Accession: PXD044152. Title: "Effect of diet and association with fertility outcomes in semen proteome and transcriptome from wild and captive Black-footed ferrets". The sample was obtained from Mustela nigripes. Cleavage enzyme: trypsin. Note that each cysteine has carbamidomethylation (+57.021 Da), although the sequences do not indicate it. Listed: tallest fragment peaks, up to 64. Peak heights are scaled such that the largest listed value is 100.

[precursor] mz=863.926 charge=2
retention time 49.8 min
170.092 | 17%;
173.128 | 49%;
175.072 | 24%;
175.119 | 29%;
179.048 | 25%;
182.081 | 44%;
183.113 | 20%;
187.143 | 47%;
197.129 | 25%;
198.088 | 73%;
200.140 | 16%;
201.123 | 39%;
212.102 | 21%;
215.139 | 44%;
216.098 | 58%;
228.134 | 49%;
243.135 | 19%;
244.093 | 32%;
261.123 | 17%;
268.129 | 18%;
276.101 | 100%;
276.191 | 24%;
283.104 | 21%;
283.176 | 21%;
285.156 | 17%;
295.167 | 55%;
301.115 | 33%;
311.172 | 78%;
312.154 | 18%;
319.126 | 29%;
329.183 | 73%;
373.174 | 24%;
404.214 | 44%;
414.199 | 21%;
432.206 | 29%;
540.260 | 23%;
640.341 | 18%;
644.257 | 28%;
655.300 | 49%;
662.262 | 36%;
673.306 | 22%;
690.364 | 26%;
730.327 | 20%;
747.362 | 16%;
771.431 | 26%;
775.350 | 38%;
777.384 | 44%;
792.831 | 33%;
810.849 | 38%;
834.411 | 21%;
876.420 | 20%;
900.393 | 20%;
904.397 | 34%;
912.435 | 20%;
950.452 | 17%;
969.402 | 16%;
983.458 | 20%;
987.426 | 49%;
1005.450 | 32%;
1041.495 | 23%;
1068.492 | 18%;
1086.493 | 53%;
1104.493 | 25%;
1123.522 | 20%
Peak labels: 182.081 = y1 +Y | 295.167 = y2 +L | 175.072 = b2 +SS | 319.126 = b4 +SG | 432.206 = b5 +I | 662.262 = b7 +DD | 775.350 = b8 +I | 904.397 = b9 +E | 1005.450 = b10 +T | 1104.493 = b11 +V | 244.093 = b3-H2O | 301.115 = b4-H2O | 414.199 = b5-H2O | 644.257 = b7-H2O | 987.426 = b10-H2O | 1086.493 = b11-H2O | 404.214 = a5 | 311.172 = int(INT-H2O) | 329.183 = int(INT) | 373.174 = int(SGID)
What it could be:
* SSSGIDDIETVINTLY - confident
Theoretical neutral mass: 1725.8309 Da; Bond coverage: 10 of 15; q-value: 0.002; Precursor neutral mass: 1725.837 Da; Termini: one end was not made by the enzyme